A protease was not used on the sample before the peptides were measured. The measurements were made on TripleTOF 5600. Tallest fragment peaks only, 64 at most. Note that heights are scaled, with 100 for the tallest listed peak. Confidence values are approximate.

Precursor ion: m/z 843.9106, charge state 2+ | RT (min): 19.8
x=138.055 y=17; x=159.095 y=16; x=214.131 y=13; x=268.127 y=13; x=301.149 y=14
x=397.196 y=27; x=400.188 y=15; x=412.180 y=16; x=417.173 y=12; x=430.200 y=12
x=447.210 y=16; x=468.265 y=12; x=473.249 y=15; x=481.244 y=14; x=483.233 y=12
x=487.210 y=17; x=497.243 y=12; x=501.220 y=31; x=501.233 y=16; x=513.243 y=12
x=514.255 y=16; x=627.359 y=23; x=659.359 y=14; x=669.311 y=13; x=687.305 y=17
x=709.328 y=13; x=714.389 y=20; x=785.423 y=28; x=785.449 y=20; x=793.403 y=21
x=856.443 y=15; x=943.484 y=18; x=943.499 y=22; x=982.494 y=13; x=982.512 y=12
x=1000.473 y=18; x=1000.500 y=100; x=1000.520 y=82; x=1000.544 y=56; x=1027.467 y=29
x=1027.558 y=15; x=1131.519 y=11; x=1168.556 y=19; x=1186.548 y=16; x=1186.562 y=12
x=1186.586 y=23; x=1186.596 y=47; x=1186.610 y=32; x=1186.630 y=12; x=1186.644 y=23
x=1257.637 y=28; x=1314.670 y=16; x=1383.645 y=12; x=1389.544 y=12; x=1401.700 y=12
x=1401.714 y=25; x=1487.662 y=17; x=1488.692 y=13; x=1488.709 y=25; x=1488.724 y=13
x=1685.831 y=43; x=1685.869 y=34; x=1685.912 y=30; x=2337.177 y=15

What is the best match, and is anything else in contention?
1. TPSSGAWGSAASLGRGPQ | very high

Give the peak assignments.
y11 = 1000.520 | y12 = 1186.596 | y13 = 1257.637 | y8 = 785.423 | y6 = 627.359 | y10 = 943.499 | y17++ = 793.403 | y7 = 714.389 | b7 = 687.305 | y14 = 1314.670 | b6 = 501.233 | b5-H2O = 412.180 | y3 = 301.149 | b3-H2O = 268.127 | b7-H2O = 669.311 | y16 = 1488.724 | y5-NH3 = 497.243 | y15 = 1401.700 | y11-H2O = 982.512 | b5 = 430.200

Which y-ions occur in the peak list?
y3, y6, y7, y8, y10, y11, y12, y13, y14, y15, y16 and y17.